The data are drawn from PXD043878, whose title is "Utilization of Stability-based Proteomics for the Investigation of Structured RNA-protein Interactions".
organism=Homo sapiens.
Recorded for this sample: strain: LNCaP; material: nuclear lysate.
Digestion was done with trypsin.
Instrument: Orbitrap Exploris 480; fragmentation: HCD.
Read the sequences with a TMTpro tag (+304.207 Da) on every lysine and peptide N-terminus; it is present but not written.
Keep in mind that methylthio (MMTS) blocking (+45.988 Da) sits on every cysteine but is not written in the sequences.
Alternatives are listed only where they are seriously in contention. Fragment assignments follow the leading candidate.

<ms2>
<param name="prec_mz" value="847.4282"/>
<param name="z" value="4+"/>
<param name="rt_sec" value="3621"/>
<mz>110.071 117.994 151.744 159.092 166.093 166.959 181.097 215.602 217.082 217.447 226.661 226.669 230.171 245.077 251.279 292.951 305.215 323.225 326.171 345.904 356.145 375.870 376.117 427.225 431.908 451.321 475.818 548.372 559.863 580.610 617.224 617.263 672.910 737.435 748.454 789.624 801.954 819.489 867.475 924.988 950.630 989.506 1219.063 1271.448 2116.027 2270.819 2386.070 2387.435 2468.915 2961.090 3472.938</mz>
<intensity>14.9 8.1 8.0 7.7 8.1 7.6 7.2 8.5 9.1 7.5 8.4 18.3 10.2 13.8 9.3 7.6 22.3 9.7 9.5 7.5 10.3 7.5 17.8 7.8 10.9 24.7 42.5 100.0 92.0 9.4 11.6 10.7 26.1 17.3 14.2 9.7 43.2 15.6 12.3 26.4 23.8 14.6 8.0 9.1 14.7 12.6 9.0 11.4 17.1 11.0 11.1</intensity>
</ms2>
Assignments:
548.37: y2
559.86: b6++
801.95: b10++
475.82: b4++
924.99: b12++
672.91: b8++
451.32: y1
950.63: b4
305.22: tag ion
376.12: int. EMD
737.44: b9++
819.49: y5
989.51: b13++
748.45: y4
245.08: int. DE
867.48: b11++
356.15: int. PEE
217.08: int. DE-CO
Proposed sequence: KAAAPAPEEEMDECEQALAAEPK
Certainty: secure
Mods: only the fixed ones
Molecular formula: C126[13C]21H239N29[15N]6O48S3
Theoretical neutral mass: 3385.7026 Da
Mass error: -5.6 ppm
Matched intensity: 61%
Bonds covered: 12 of 22
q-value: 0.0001
Observed mass: 3385.684 Da
Residues the ladder does not order: K1-A4, P5-A6, P7-E8, C14-L18, A20-E21